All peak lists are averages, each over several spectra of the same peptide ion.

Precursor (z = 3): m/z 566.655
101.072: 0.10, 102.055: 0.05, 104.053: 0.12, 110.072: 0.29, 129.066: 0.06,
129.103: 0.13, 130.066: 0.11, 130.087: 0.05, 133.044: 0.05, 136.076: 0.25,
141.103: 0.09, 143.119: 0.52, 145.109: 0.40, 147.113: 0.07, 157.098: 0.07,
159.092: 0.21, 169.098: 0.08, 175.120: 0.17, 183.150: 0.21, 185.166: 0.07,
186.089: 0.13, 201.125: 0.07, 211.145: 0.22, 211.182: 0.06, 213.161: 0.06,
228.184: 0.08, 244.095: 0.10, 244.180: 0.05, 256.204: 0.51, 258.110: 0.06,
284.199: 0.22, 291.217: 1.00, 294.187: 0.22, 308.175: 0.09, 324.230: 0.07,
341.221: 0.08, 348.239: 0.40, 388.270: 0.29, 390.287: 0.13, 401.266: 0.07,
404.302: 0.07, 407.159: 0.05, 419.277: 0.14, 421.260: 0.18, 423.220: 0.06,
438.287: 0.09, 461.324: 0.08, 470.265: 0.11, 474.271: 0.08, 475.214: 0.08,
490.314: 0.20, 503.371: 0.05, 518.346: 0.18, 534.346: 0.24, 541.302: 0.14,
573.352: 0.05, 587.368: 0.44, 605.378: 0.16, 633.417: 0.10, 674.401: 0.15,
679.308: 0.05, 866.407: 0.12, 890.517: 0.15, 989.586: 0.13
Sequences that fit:
#1 [iTRAQ4plex]-YIIVTGGNMSGLGK[iTRAQ4plex] | confident, 99%
Modified residues: an iTRAQ 4-plex tag on the N-terminus and an iTRAQ 4-plex tag on K14
Molecular formula: C70[13C]6H128N18[15N]2O21S
Intensity explained: 38%
Cleavages seen: 9 of 13
Residues the ladder does not order: T5-M9
Fragment assignments: y1+ at 291.217; y2+ at 348.239; y3+ at 461.324; y4+ at 518.346; y5+ at 605.378; b1+ at 308.175; b2+ at 421.260; b3+ at 534.346; b4+ at 633.417; y5-H2O+ at 587.368; y5-H2O++ at 294.187; immonium M at 104.053; immonium Y at 136.076; intact tag at 145.109

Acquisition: The sample analysed here came from Plasmodium falciparum. Peptide fragmentation: HCD.